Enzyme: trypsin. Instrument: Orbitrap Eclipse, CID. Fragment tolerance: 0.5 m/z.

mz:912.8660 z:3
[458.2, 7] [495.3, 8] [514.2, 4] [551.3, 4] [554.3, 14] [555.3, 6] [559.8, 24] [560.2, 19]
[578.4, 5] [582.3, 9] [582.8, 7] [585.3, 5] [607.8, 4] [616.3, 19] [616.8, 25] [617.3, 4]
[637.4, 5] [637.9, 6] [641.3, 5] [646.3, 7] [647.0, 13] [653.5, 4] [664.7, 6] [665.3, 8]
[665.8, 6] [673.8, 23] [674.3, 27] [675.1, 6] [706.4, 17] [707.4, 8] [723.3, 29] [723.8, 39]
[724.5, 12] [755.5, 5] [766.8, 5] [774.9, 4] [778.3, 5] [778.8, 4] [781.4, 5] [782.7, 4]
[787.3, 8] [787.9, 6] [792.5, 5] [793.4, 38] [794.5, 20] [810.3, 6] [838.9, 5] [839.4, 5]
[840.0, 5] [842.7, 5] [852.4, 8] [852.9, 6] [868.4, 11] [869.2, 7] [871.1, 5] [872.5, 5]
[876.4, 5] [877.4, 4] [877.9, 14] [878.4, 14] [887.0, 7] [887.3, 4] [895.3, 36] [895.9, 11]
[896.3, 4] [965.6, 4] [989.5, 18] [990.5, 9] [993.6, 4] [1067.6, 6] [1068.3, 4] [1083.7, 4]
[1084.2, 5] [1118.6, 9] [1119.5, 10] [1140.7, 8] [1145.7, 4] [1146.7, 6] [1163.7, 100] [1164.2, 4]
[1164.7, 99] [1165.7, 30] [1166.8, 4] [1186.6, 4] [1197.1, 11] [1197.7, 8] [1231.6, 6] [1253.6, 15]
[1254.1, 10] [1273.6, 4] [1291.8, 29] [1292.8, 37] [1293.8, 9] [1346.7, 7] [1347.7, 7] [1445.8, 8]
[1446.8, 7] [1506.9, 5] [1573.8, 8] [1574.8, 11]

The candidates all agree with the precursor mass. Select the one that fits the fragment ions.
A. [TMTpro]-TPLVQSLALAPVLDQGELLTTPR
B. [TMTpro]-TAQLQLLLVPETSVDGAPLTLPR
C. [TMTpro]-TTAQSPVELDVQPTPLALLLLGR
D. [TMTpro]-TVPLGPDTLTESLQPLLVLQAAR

The answer is C. For the b and y ions, the match counts are 4 for A, 1 for B, 19 for C and 5 for D.

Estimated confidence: 0.99
Assigned peaks:
mz,ion
1163.7,y11
723.8,b11²⁺
793.4,b5
1291.8,y12
559.8,b8²⁺
673.8,b10²⁺
794.5,b5 M+1
989.5,b7
706.4,b4
1253.6,b21²⁺
554.3,y5-NH3
877.9,b14-H2O²⁺ or b14-NH3²⁺
1197.1,b20²⁺
582.3,y11²⁺
1118.6,b8
990.5,b7 M+1
1445.8,b11
787.3,b12²⁺
707.4,b4 M+1
1573.8,b12
1446.8,b11 M+1
1346.7,b10
555.3,y5-NH3 M+1
1231.6,b9
578.4,b3
755.5,y7
872.5,b6-H2O
965.6,y9
1083.7,b18²⁺